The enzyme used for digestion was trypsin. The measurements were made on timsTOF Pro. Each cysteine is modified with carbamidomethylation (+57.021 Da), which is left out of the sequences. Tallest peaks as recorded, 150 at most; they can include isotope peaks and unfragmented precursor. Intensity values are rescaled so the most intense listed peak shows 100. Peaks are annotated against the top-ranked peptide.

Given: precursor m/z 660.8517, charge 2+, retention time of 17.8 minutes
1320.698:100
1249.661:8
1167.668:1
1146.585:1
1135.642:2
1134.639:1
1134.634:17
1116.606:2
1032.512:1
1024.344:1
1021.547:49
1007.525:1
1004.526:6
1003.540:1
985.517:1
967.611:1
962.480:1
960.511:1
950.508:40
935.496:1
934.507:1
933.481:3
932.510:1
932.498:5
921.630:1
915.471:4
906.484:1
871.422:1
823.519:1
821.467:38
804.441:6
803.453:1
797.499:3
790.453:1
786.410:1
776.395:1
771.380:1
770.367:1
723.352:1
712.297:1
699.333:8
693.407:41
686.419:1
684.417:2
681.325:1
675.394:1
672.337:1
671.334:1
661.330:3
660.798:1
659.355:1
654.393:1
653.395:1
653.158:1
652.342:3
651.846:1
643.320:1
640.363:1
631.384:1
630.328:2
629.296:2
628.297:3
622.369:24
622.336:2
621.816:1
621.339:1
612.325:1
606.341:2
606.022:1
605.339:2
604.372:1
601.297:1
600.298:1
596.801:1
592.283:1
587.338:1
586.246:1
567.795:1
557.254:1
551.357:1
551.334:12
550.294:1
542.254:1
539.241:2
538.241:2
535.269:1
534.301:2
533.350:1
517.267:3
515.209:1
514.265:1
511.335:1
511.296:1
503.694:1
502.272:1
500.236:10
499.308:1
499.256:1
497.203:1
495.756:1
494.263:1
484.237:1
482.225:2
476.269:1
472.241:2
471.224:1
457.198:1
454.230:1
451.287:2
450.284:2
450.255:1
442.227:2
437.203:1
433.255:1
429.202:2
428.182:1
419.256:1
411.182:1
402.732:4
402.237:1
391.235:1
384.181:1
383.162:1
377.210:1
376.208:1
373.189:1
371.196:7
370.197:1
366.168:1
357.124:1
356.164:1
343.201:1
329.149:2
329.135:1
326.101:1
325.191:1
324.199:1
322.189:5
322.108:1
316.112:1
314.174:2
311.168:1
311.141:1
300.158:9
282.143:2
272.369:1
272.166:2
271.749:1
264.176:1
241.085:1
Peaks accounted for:
b3-H2O 282.143
b3 300.158
internal-IAE 314.174
y2 322.189
internal-AEQ 329.149
a4 343.201
b4 371.196
internal-DIAE 429.202
y3-NH3 433.255
y3 450.284
a5 472.241
b5-H2O 482.225
b5 500.236
y9-H2O++ 502.272
y4-NH3 534.301
y4 551.334
a6 600.298
a6 M+1 601.297
y5-NH3 605.339
y5-NH3 M+1 606.341
y5 622.369
b6 628.297
b6 M+1 629.296
precursor-H2O++ 651.846
precursor-NH3++ 652.342
y6-H2O 675.394
b7-H2O 681.325
y6 693.407
b7 699.333
b8 770.367
y7-H2O 803.453
y7-NH3 804.441
y7 821.467
b9 871.422
y8-H2O 932.498
y8-NH3 933.481
y8 950.508
y9-H2O 1003.540
y9-NH3 1004.526
y9 1021.547
y10 1134.634
y10 M+1 1135.642
b11 1146.585
y11 1249.661
precursor 1320.698
Candidates, best first:
1) ADIAEQAATKFR	99%
Modifications: none | Chemical formula: C57H93N17O19 | Calculated monoisotopic mass: 1319.6834 Da | Error: +4.1 ppm | Bonds covered: 11 of 11 | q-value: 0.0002